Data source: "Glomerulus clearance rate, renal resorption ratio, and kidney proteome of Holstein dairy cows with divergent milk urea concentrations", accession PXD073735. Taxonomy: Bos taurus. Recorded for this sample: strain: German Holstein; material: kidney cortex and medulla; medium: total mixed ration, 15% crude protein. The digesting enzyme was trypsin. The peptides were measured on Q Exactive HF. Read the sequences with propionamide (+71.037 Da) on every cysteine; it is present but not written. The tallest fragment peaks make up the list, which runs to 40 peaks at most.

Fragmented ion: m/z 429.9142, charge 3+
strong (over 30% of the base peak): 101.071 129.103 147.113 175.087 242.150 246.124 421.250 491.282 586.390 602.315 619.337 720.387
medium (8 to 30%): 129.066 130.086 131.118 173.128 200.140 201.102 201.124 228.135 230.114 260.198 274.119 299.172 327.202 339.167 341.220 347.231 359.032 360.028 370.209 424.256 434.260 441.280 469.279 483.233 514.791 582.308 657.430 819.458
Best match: GAIQVVTQGSSLK - very high, 99%
PTMs: none; Formula: C55H98N16O19; Monoisotopic mass: 1286.7194 Da; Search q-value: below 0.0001; Protein: D-3-phosphoglycerate dehydrogenase (PHGDH, Q5EAD2); Residues whose order the peaks leave open: G1-A2
Peak annotations:
a2: 101.071
b2: 129.066
y1-18: 129.103
y1-17: 130.086
y1: 147.113
int. VT-28: 173.128
int. QV-28: 200.140
int. VT: 201.124
int. QV: 228.135
int. TQ: 230.114
b3: 242.150
y2: 260.198
int. QVV: 327.202
int. IQV: 341.220
y3: 347.231
b4: 370.209
y4: 434.260
a5: 441.280
b5: 469.279
y5: 491.282
y10-18^2: 514.791
y6-17: 602.315
y6: 619.337
y7: 720.387
y8: 819.458